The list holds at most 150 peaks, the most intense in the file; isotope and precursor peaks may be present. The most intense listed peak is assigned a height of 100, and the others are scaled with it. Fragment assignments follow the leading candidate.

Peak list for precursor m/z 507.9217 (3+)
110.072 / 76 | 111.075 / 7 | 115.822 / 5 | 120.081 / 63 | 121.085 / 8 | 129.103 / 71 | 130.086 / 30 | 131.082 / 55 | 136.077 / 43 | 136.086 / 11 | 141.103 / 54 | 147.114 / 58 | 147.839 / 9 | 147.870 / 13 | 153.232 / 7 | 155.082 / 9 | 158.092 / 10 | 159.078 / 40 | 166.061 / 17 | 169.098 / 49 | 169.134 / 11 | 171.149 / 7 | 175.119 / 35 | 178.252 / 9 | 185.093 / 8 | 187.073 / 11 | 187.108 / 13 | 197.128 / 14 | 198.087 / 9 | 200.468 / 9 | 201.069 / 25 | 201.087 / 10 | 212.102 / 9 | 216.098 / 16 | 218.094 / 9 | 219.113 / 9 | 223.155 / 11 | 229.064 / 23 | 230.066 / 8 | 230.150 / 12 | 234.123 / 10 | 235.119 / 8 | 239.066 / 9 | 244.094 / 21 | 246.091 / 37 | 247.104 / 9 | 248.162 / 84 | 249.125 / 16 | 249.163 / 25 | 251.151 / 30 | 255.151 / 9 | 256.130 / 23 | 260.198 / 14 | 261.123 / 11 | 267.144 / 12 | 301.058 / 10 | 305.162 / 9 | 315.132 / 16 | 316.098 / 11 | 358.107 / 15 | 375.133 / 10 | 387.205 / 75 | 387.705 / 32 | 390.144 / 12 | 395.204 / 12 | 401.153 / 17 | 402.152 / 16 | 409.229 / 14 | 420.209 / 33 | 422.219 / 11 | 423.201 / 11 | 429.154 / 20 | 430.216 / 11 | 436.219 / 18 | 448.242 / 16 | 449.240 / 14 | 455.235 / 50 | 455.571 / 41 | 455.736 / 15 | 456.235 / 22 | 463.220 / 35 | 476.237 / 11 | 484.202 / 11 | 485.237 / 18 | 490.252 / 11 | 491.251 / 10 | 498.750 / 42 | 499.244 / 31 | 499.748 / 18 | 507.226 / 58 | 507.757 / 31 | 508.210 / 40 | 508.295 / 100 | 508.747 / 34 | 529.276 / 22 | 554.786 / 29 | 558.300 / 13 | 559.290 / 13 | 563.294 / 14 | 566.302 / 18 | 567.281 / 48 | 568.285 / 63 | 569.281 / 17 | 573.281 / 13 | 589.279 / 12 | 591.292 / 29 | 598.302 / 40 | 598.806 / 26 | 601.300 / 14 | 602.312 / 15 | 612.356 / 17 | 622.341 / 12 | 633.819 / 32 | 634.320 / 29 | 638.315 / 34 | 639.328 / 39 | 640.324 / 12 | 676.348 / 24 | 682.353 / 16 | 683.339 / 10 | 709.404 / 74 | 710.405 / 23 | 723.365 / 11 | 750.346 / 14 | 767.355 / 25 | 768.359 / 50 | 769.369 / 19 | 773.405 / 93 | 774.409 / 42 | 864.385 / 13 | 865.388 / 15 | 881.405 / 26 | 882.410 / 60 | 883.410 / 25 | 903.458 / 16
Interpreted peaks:
y1	175.119
y6	676.348
y7	773.405
y7^2	387.205
y10^2	554.786
y11^2	598.302
y12^2	633.819
y13^2	682.353
y13^3	455.235
b2	159.078
b3	256.130
y1-17	158.092
y2-17	255.151
y5-17	602.312
y7-64	709.404
y11-64^2	566.302
b12-18^2	573.281
a2	131.082
SPTH internal	423.201
PASPTH internal	591.292
imm H	110.072
imm H iso1	111.075
y7^2 iso1	387.705
y13^3 iso1	455.571
y11^2 iso1	598.806
y12^2 iso1	634.320
y7-64 iso1	710.405
y7 iso1	774.409
Likeliest peptide: SAPASPTHPGLM(ox)SPR, 98%
PTMs: oxidation on M12 | Monoisotopic mass: 1520.7406 Da | Precursor mass error: +1.8 ppm | Share of listed intensity explained: 29% | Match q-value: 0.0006 | Protein: Forkhead box protein K1 (FOXK1, P85037) | Location: 416-430 | Measured neutral mass: 1520.743 Da | Order taken from the database: S1-A2, P6-H8, G10-P14

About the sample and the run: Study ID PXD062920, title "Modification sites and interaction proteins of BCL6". This one is from Homo sapiens. Sample details: material: BCL6 immunocomplex gel band; extract: BCL6 immunoprecipitation, in-gel trypsin digest; treatment: bait: BCL6. Protease: trypsin. Note that the data were acquired on Orbitrap Fusion Lumos with HCD fragmentation.